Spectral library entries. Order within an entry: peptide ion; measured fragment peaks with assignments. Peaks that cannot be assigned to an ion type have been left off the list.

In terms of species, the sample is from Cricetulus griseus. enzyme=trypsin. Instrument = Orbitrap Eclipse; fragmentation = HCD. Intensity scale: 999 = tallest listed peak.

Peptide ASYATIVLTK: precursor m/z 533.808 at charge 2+
* 129.102 (169) y1-H2O+
* 130.086 (49) y1-NH3+
* 131.081 (213) a2+
* 136.075 (999) imm(Y)
* 147.113 (88) y1+
* 159.076 (169) b2+
* 185.165 (42) internal IV-CO
* 187.145 (30) internal TI-CO
* 207.113 (135) internal YA-CO
* 213.159 (51) internal IV
* 215.140 (67) internal TI
* 223.107 (152) internal SY-CO
* 235.108 (96) internal YA
* 248.160 (137) y2+
* 251.103 (43) internal SY
* 286.177 (26) internal ATI
* 304.127 (198) b3-H2O+
* 314.207 (72) internal TIV
* 322.139 (112) b3+
* 336.153 (30) internal YAT
* 361.242 (123) y3+
* 385.242 (58) internal ATIV
* 445.769 (84) y8-H2O++
* 460.314 (160) y4+
* 573.396 (132) y5+
* 674.442 (420) y6+
* 727.470 (93) y7-H2O+
* 745.481 (500) y7+
* 908.540 (201) y8+
* 995.565 (63) y9+
Est. probability: 0.99

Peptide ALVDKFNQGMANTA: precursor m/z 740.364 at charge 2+
* 157.133 (993) a2+
* 173.091 (198) y2-H2O+
* 185.128 (999) b2+
* 191.102 (380) y2+
* 287.133 (368) y3-H2O+
* 288.117 (278) y3-NH3+
* 358.168 (278) y4-H2O+
* 487.253 (164) b9++
* 674.380 (370) b6+
* 731.861 (351) parent-NH3++
* 899.474 (197) b8-NH3+
* 916.477 (133) b8+
* 956.501 (416) b9-NH3+
* 973.496 (293) b9+
* 1087.501 (124) b10-NH3+
* 1104.544 (224) b10+
* 1175.566 (202) b11+
* 1196.536 (150) y11+
* 1289.619 (122) b12+
* 1295.609 (247) y12+
Est. probability: 0.99

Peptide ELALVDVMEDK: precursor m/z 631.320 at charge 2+
* 147.112 (161) y1+
* 157.133 (190) internal LA-CO
* 185.128 (108) internal LA
* 185.164 (345) internal LV-CO
* 187.108 (48) internal VD-CO
* 213.159 (247) internal LV
* 215.103 (68) internal VD
* 215.138 (953) a2+
* 225.124 (114) b2-H2O+
* 243.134 (385) b2+
* 262.139 (230) y2+
* 296.160 (192) b3-H2O+
* 314.170 (356) b3+
* 328.187 (57) internal LVD
* 373.172 (84) y3-H2O+
* 376.117 (70) internal MED
* 391.182 (166) y3+
* 409.242 (138) b4-H2O+
* 427.255 (110) b4+
* 522.219 (267) y4+
* 621.282 (260) y5+
* 736.315 (910) y6+
* 835.383 (999) y7+
* 948.471 (493) y8+
* 1019.504 (663) y9+
Est. probability: 0.99

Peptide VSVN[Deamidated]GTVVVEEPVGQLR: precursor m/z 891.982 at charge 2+
* 159.113 (48) a2+
* 169.095 (38) b2-H2O+
* 175.119 (146) y1+
* 187.107 (140) b2+
* 256.093 (57) internal N[Deamidated]GT-H2O
* 268.166 (158) b3-H2O+
* 274.104 (56) internal N[Deamidated]GT
* 288.203 (38) y2+
* 373.171 (125) internal VN[Deamidated]GT
* 473.287 (78) y4+
* 541.259 (183) b6-H2O+
* 559.277 (47) b6+
* 640.323 (207) b7-H2O+
* 669.405 (437) y6+
* 739.398 (60) b8-H2O+
* 798.442 (320) y7+
* 798.929 (177) y15++
* 927.487 (687) y8+
* 1026.557 (987) y9+
* 1125.624 (999) y10+
* 1224.694 (392) y11+
* 1325.747 (206) y12+
* 1382.754 (70) y13+
* 1497.793 (343) y14+
Est. probability: 0.99